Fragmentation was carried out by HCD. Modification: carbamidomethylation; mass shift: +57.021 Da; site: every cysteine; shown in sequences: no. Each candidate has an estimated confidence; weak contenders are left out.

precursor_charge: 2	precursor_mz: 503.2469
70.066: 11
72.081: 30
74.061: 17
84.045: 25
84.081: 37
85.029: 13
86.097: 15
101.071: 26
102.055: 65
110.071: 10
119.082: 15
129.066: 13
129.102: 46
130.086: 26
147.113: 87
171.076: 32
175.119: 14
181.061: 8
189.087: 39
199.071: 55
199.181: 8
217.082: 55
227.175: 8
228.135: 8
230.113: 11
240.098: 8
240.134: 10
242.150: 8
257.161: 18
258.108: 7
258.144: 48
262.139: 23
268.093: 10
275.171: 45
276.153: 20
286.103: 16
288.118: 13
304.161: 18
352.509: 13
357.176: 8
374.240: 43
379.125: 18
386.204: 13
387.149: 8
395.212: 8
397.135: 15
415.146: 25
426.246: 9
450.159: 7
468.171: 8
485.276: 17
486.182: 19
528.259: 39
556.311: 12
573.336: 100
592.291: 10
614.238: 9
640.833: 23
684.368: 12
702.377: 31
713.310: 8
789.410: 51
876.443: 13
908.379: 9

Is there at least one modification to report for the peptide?
No.

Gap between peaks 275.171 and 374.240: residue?
Here the gap is 99.069, a match for valine (V) with its residue mass of 99.068.

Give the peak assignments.
573.34 y5, 147.11 y1, 102.06 a1, 217.08 b2, 199.07 b2-H2O, 789.41 y7, 258.14 y2-NH3, 129.10 y1-H2O, 275.17 y2, 374.24 y3, 189.09 a2, 84.08 immonium K-NH3, 702.38 y6, 72.08 immonium V, 130.09 y1-NH3, 101.07 immonium Q, 84.05 immonium E-H2O, 415.15 b4-H2O, 486.18 b5-H2O, 257.16 y2-H2O, 485.28 y4-NH3, 286.10 b3-H2O, 386.20 y7-H2O++, 876.44 y8, 288.12 internal-SEA, 556.31 y5-NH3, 684.37 y6-H2O, 614.24 b6-H2O, 395.21 y7++, 228.14 internal-QV, 713.31 b7-H2O

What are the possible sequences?
ESSEAQVQK
Estimated probability: 99%